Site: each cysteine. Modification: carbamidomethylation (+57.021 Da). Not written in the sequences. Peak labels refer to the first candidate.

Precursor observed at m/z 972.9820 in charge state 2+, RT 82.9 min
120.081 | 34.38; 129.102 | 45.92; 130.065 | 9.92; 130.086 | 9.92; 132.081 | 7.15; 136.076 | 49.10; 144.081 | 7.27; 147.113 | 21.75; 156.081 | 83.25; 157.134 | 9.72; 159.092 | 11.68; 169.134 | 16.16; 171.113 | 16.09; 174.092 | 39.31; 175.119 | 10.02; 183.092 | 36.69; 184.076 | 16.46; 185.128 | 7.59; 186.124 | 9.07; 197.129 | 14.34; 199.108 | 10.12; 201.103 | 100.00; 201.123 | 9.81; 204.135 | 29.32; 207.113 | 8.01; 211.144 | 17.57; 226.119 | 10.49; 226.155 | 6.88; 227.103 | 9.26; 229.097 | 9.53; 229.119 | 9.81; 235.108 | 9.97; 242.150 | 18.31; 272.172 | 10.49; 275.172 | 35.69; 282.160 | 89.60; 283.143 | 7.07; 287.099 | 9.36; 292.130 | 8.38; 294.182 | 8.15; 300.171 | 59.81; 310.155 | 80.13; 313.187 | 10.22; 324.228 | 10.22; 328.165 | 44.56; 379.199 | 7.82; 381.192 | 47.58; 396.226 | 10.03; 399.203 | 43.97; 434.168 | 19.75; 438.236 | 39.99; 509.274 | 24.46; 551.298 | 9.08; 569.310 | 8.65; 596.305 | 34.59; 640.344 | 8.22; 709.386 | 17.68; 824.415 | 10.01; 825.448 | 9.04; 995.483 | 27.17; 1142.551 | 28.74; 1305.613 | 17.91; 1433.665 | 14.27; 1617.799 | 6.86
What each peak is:
mz,ion
120.081,F immonium
129.102,y1-H2O+
130.086,y1-NH3+
136.076,Y immonium
147.113,y1+
157.134,int AL-CO
159.092,W immonium
171.113,int VA
185.128,int AL
186.124,y2-H2O+
201.103,a1+
201.123,int LS
204.135,y2+
207.113,int AY-CO
229.097,b1+
229.119,int DL
235.108,int AY
242.150,int ALG
275.172,y3+
287.099,int GND
292.130,int GAY
300.171,a2+
310.155,b2-H2O+
313.187,int ALGA
328.165,b2+
381.192,b3-H2O+
399.203,b3+
434.168,int FGND
438.236,y4+
509.274,y5+
551.298,b5-H2O+
569.310,b5+
596.305,y6+
640.344,b6+
709.386,y7+
824.415,y8+
995.483,y10+
1142.551,y11+
1305.613,y12+
1433.665,y14+
1617.799,y16+
Suggested sequence: (ac)-WVALGAYFGNDLSAYAGK [90%]
Modified residues: acetylation on the N-terminus
Calculated mass: 1943.9418 Da
Cleavages seen: 16 of 17
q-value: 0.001
Protein: Major outer sheath protein (TDE_0405, F7IWF6)
Location: 370-387
Protein's organism: Treponema denticola
Neutral mass: 1943.949 Da
Order not shown by the fragments: G9-N10

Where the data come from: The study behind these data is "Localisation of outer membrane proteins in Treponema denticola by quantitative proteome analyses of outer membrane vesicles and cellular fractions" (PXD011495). Organism: Treponema denticola ATCC 35405. Experimental condition: strain: ATCC 35405. Digested with trypsin. Tandem mass spectra were obtained on Q Exactive by means of HCD fragmentation.